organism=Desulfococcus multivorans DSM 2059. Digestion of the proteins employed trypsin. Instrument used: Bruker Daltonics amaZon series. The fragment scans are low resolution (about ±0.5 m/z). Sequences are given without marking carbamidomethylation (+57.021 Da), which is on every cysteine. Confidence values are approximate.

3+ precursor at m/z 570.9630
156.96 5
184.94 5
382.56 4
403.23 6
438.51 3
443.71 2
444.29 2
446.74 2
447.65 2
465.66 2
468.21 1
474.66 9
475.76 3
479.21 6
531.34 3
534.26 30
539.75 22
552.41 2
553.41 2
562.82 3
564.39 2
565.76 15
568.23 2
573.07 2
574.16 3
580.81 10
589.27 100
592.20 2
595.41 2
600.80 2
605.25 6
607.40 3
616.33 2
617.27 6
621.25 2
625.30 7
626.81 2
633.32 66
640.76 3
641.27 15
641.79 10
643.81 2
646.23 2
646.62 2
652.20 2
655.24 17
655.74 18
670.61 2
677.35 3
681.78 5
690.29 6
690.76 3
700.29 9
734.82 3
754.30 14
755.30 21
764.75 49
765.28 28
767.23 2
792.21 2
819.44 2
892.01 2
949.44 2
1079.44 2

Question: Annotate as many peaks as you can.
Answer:
589.27 b11++
633.32 y6
534.26 y5
539.75 b10++
755.30 y14-NH3++ or y14-H2O++
655.24 b12++
754.30 b14++
641.79 y12++
474.66 b9++
403.23 y4
446.74 y8++
616.33 y6-NH3
819.44 b8

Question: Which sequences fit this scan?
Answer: ALEDHPGVQMVMAQGK
Match confidence: confident

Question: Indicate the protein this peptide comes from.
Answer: sulfate adenylyltransferase (dsmv_0589, S7UPF0), residues 148 to 163.